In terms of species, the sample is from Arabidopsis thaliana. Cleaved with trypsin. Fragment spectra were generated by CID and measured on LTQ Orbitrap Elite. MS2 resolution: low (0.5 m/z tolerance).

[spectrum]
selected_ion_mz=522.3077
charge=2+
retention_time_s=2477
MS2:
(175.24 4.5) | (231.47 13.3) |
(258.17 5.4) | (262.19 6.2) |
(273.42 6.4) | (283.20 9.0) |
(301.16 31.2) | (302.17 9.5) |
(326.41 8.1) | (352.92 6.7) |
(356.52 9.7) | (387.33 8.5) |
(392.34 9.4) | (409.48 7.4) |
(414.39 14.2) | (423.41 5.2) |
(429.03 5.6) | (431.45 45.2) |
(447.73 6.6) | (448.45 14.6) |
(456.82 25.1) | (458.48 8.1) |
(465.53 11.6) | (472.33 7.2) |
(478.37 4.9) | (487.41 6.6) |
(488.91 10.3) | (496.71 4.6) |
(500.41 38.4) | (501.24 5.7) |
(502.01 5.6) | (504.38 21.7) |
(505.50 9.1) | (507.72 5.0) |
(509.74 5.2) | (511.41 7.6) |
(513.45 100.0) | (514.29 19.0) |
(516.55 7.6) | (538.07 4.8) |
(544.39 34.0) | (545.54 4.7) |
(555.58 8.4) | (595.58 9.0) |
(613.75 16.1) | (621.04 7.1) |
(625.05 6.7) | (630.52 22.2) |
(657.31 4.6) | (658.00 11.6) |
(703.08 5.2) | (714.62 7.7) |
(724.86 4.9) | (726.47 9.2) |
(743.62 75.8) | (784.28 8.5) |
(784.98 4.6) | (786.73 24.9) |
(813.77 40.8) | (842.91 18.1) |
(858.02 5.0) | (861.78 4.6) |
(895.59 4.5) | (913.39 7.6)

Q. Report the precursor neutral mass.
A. By the relation M = (m/z − 1.00728) × 2, M is 1042.601 Da.

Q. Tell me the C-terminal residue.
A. Leucine or isoleucine (L/I)

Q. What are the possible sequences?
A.
  NSVIKDGVVI (0.99)

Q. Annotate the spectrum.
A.
* 231.47 = y2
* 387.33 = y4
* 630.52 = y6
* 743.62 = y7
* 842.91 = y8
* 465.53 = y9(2+)
* 301.16 = b3
* 414.39 = b4
* 657.31 = b6
* 714.62 = b7
* 813.77 = b8
* 726.47 = y7-NH3
* 283.20 = b3-H2O
* 895.59 = b9-NH3
* 273.42 = a3
* 513.45 = p-H2O(2+)

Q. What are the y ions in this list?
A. y2, y4, y6, y7, y8 and y9.